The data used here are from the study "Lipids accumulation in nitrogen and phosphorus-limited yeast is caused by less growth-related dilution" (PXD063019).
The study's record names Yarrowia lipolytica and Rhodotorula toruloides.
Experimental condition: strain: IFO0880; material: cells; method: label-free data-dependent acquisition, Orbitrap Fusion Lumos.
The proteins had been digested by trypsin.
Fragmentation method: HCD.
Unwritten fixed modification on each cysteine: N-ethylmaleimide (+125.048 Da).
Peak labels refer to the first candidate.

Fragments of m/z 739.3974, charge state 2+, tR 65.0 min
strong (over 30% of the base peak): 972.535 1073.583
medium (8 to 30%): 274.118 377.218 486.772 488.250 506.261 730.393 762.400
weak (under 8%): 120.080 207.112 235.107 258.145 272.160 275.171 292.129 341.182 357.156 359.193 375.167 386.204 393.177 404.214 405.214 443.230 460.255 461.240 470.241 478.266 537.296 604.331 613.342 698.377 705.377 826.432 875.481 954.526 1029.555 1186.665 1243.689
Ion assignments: 275.171 [y2 +QK], 404.214 [y3 +E], 604.331 [y5 +SL], 705.377 [y6 +T], 762.400 [y7 +G], 875.481 [y8 +L], 972.535 [y9 +P], 486.772 [y9++], 1073.583 [y10 +T], 537.296 [y10++], 1186.665 [y11 +L], 1243.689 [y12 +G], 235.107 [b2 +FS], 292.129 [b3 +G], 405.214 [b4 +L], 506.261 [b5 +T], 258.145 [y2-NH3], 386.204 [y3-H2O], 954.526 [y9-H2O], 613.342 [y12-H2O++], 274.118 [b3-H2O], 488.250 [b5-H2O], 207.112 [a2], 377.218 [a4], 478.266 [a5], 730.393 [precursor-H2O++], 272.160 [internal-GLT], 359.193 [internal-SGLT], 120.080 [imm(F)]
Match: FSGLTPLGTSLEQK (confident)
Elemental formula: C66H108N16O22
Error: -1.5 ppm
Bonds covered: 10 of 13
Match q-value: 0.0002
Neutral mass: 1476.780 Da